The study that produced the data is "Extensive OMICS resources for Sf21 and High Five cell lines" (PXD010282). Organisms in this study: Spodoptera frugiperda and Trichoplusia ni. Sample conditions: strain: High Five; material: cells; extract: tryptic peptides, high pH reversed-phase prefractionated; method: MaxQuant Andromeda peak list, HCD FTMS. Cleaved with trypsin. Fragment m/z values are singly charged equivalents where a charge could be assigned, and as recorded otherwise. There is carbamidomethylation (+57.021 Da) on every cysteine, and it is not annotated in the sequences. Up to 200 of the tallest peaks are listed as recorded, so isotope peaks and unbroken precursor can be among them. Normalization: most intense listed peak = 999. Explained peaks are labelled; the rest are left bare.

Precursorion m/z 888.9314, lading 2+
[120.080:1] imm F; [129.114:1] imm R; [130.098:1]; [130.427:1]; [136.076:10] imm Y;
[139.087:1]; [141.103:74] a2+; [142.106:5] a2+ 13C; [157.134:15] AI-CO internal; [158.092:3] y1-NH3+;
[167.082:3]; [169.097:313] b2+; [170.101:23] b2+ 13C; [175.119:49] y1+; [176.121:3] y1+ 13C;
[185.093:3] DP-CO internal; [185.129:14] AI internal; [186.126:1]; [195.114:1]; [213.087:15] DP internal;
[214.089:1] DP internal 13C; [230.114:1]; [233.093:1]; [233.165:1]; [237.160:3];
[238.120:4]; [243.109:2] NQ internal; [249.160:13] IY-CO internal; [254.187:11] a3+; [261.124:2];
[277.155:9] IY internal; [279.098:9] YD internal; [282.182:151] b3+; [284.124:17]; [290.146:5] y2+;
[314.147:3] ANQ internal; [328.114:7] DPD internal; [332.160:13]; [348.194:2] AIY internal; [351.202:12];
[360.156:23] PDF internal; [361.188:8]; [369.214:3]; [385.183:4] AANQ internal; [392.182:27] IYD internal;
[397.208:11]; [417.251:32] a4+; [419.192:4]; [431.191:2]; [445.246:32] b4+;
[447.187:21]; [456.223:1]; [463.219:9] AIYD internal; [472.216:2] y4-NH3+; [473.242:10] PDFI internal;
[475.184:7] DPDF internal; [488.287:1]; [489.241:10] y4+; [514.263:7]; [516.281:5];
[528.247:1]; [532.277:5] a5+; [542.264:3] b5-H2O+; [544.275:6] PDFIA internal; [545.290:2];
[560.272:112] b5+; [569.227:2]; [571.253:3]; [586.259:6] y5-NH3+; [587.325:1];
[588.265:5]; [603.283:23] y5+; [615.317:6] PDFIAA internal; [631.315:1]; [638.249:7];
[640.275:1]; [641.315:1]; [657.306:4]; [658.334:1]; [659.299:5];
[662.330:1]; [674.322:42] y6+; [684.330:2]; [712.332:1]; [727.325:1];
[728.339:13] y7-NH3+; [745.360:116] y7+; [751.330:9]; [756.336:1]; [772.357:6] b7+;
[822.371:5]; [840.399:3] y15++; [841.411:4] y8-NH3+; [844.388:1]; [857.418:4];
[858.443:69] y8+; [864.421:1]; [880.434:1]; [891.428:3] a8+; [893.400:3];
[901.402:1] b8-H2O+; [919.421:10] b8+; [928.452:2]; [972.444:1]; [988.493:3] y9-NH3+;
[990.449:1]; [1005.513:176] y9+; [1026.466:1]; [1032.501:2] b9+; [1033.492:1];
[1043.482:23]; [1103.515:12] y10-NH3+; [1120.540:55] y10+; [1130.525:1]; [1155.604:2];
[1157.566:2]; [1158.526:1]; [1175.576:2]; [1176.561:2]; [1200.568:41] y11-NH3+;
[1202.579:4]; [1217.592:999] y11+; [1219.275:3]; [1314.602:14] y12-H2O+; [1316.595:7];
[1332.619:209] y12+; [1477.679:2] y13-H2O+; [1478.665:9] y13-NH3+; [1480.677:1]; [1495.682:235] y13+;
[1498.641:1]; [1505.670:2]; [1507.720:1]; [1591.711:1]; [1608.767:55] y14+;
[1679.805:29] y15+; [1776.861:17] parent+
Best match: PAIYDPDFIAANQADR
Chance of being right: 99%
Mods: none | Elemental formula: C79H117N21O26 | Precursor error: +0.2 ppm | Intensity explained: 93% | Cleavages seen: 14 of 15 | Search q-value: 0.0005 | Observed mass: 1775.848 Da | Order not shown by the fragments: Q13-A14